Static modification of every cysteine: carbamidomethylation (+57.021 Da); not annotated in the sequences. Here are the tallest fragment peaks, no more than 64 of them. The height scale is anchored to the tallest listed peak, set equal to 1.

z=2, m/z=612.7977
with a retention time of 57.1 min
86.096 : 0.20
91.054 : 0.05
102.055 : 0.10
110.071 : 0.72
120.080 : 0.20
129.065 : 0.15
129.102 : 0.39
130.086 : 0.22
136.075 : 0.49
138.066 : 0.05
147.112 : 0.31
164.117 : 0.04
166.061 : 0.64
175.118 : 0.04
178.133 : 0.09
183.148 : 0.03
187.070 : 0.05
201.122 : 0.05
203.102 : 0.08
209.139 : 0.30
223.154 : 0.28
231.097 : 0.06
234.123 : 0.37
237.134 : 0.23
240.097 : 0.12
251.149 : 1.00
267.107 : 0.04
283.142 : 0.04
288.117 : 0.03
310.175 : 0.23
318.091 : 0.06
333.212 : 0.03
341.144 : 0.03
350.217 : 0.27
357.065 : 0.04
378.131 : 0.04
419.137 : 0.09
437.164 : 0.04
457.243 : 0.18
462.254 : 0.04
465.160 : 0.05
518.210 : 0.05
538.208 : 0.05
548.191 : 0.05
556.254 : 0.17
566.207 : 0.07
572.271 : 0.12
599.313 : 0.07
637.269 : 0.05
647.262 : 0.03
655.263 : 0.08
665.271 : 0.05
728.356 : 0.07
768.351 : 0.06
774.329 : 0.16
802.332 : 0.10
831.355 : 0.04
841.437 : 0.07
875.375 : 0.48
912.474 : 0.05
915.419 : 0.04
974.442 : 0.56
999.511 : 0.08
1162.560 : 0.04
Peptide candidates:
  IHVTSDDFYK [very high]
Calculated mass: 1223.5823 Da
Precursor mass error: -1.1 ppm
Share of listed intensity explained: 69%
Backbone bonds with an ion: 8 of 9
Marked peaks: 86.096 imm. L/I | 110.071 imm. H | 120.080 imm. F | 129.102 y1-H2O | 130.086 y1-NH3 | 136.075 imm. Y | 147.112 y1 | 201.122 internal VT | 209.139 internal HV-CO | 223.154 a2 | 237.134 internal HV | 251.149 b2 | 310.175 y2 | 318.091 internal SDD | 350.217 b3 | 378.131 internal DDF | 419.137 internal TSDD | 457.243 y3 | 465.160 internal SDDF | 556.254 y9++ | 572.271 y4 | 768.351 b7 | 774.329 y6 | 875.375 y7 | 915.419 b8 | 974.442 y8
Probably co-isolated: EQTEGEYSALEHESVK/3 at m/z 612.61, with 333.212 y3 | 462.254 y4 | 599.313 y5 | 728.356 y6 | 841.437 y7 | 912.474 y8 | 999.511 y9

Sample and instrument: The material is from Mytilus edulis. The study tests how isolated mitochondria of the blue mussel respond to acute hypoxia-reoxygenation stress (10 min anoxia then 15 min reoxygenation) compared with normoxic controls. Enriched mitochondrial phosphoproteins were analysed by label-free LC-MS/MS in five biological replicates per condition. Experimental condition: material: digestive gland mitochondria; extract: phosphoprotein enrichment; treatment: hypoxia-reoxygenation (10 min anoxia, 15 min reoxygenation). Cleavage enzyme: trypsin. Instrument of acquisition: Q Exactive.